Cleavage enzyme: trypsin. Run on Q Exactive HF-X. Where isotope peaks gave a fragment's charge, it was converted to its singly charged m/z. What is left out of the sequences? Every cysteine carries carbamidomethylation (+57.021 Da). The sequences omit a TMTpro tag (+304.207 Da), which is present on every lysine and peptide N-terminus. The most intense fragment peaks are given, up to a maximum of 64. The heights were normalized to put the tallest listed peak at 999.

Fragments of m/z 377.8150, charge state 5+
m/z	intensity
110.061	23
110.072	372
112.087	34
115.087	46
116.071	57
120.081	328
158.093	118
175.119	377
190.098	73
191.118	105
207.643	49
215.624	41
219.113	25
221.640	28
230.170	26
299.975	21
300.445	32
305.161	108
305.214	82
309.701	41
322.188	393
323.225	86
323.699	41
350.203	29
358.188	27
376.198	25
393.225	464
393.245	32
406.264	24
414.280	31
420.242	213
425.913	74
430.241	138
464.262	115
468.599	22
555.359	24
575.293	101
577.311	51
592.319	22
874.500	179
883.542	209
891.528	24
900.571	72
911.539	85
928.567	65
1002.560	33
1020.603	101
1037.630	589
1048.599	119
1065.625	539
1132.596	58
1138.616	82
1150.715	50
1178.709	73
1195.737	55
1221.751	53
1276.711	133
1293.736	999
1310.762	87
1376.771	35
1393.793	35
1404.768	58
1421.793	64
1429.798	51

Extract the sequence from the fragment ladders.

The precursor, m/z 377.8150 with charge state 5+, has neutral mass 1884.039 Da.

y series read C-terminus first; origin at water plus a proton (19.018):
y1 175.119: +156.101 = R
y2 322.188: +147.069 = F
y3 393.225: +71.037 = A
y4 464.262: +71.037 = A
y5 592.319: +128.057 = Q
Last y -> MH+ (whole peptide): 1292.73 = a gap, left open

b-ion series, N-terminus onward, starting at 1.007 (a proton):
b1 420.242: +419.235 = D with the terminal +304.21
b? 928.567: +508.325 = a gap, left open
b? 1065.625: +137.058 = H
b? 1178.709: +113.084 = L/I
b? 1293.736: +115.027 = D
b? 1421.793: +128.057 = Q

So far the sequence reads D<gap 508.325>HLDQAAFR, with masses in place of the unread parts. I and L are not distinguished.

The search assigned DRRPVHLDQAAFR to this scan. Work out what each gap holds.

RRPV accounts for the 508.325 gap (calc. 508.323).
Whole peptide: calculated 1884.040 Da, measured 1884.039.

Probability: 99%
Peak assignments: 110.07: immonium H, 112.09: immonium R-NH3, 120.08: immonium F, 158.09: y1-NH3, 175.12: y1, 191.12: internal AF-CO, 219.11: internal AF, 305.16: y2-NH3, 305.21: intact tag, 322.19: y2, 376.20: y3-NH3, 393.23: y3, 420.24: b1, 464.26: y4, 575.29: y5-NH3, 577.31: y10++, 592.32: y5, 900.57: a5, 911.54: b5-NH3, 928.57: b5, 1037.63: a6, 1048.60: b6-NH3, 1065.63: b6, 1150.72: a7, 1178.71: b7, 1276.71: b8-NH3, 1293.74: b8, 1393.79: a9, 1404.77: b9-NH3, 1421.79: b9